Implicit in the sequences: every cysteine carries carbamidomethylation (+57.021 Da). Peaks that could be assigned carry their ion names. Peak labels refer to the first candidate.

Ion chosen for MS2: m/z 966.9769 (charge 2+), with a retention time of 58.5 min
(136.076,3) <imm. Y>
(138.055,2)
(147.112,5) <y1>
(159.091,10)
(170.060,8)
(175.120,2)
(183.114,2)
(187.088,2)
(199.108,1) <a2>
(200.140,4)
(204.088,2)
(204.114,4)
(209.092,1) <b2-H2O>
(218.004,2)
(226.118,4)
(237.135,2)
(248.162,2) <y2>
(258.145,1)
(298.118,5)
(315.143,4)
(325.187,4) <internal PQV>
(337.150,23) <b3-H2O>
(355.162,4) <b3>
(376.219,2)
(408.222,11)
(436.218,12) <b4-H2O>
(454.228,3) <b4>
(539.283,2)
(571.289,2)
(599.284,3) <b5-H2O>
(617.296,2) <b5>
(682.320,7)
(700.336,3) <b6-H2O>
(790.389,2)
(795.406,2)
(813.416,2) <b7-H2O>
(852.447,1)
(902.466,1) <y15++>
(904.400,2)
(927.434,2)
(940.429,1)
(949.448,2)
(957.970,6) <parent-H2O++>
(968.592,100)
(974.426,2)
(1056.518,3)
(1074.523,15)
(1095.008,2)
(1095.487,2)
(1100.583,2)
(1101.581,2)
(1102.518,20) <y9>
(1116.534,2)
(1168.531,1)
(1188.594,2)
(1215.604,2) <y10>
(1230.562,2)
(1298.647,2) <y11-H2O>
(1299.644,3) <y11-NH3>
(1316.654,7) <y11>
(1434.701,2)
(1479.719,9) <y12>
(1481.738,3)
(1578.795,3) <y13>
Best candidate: EPQVYTLPPS[Formyl]REEMTK - tentative, 60%; alternatively EPQVYTLPPSREEMT[Formyl]K - doubtful, 20%

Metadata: The sample derives from Homo sapiens. Conditions of this sample: material: wound fluid; clinical group: fingertip amputation wound; treatment: silicone finger cap. Peptides were produced with trypsin as the protease. Spectrometer: Q Exactive HF.